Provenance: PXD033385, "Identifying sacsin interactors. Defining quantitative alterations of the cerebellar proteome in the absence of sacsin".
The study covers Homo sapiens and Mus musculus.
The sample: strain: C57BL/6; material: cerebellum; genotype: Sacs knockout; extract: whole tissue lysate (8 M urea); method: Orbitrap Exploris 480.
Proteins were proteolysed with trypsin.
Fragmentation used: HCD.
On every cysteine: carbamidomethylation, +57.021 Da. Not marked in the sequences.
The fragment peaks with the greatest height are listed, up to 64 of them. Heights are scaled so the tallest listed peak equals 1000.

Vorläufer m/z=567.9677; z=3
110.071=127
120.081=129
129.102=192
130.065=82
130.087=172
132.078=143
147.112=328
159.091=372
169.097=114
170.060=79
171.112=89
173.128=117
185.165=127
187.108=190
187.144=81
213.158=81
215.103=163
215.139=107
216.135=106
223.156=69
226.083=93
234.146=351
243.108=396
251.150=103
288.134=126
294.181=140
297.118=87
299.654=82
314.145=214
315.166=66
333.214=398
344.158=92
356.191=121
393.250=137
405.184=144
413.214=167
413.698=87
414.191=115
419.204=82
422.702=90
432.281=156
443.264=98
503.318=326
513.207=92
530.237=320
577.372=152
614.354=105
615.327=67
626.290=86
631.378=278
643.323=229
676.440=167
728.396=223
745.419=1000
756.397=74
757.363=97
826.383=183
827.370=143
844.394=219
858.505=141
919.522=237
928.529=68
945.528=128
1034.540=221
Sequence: WTNQLNSLNQAVVSK - near certain, 99%
Elemental formula: C74H120N22O24
Matched intensity: 68%
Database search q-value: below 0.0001
Measured neutral mass: 1700.881 Da
Labelled peaks:
ion	m/z
y1-18	129.10
y1-17	130.09
y1	147.11
imm W	159.09
internal-VS-18	169.10
internal-AV	171.11
internal-VS	187.11
y2-18	216.14
y2	234.15
internal-NQ	243.11
b2	288.13
internal-NQA	314.15
internal-LNS	315.17
y3	333.21
internal-TNQ	344.16
internal-NQL	356.19
internal-NQAV	413.21
y4	432.28
y5	503.32
b4-17	513.21
b4	530.24
y6-17	614.35
a5	615.33
b5-17	626.29
y6	631.38
b5	643.32
y7-17	728.40
y7	745.42
b6	757.36
b7-18	826.38
b7-17	827.37
b7	844.39
y8	858.51
y9	945.53
Looks chimeric with: VDDQVAIVFK, 2+, precursor 567.31. Ions: b2 215.10, y2 294.18, y3 393.25, y5 577.37, y6 676.44, y8 919.52